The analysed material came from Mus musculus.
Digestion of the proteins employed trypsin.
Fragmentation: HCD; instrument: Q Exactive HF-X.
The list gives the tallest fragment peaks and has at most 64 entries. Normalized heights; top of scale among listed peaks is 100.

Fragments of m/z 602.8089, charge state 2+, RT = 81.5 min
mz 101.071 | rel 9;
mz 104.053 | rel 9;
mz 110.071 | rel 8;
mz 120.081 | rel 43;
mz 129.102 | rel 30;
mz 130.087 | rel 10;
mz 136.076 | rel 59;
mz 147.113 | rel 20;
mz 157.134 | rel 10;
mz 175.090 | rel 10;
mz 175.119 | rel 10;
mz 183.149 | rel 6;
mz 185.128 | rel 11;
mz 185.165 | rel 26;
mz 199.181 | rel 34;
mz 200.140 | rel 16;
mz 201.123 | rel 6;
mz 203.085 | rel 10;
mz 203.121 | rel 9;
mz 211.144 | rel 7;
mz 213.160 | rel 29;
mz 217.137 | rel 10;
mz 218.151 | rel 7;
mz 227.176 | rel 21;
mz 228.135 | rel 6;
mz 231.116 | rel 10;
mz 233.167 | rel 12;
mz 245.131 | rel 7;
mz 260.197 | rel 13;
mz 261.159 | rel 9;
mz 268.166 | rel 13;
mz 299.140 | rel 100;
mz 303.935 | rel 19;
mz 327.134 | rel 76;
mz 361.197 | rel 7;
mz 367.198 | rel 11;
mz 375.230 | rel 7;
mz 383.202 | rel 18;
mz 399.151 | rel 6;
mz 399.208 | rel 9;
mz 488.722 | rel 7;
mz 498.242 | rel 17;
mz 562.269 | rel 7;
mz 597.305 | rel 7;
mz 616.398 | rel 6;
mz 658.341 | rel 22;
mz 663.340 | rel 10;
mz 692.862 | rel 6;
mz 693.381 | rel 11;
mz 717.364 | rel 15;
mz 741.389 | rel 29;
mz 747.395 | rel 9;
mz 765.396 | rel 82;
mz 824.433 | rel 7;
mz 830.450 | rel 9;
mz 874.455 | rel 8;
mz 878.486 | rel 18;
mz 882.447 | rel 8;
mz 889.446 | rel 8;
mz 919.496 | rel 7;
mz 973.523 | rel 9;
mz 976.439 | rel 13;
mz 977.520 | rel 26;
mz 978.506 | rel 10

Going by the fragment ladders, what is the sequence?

The precursor ion (m/z 602.8089, charge 2+) has a neutral mass of 1203.603 Da.

y ions, from the C-terminus, starting at water plus a proton (19.018):
y1 147.113: +128.095 = K
y3 367.198: +220.085 = a gap, perhaps G + Y
y4 498.242: +131.044 = M
y5 597.305: +99.063 = V
y7 765.396: +168.091 = a gap, perhaps A + P
y8 878.486: +113.090 = L/I
Difference between MH+ and the last y ion: 326.12 = a mass that would fit Y + Y

Combined: <gap 326.12>L<gap 168.091>VM<gap 220.085>K. These steps give only the mass of each gap. Any L could be I.

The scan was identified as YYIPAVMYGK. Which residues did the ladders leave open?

326.12 Da is YY, whose residues add up to 326.127.
168.091 Da is PA, whose residues add up to 168.090.
220.085 Da is YG, whose residues add up to 220.085.
The whole peptide comes to 1203.600 Da, against 1203.603 measured.

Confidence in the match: 99%
Assignments: 299.140: a_2, 765.396: y_7, 327.134: b_2, 136.076: immonium Y, 129.102: y_1-H2O, 147.113: y_1, 383.202: y_7²⁺, 878.486: y_8, 498.242: y_4, 268.166: int. PAV, 367.198: y_3, 130.087: y_1-NH3, 399.208: int. PAVM, 104.053: immonium M, 562.269: int. PAVMY, 597.305: y_5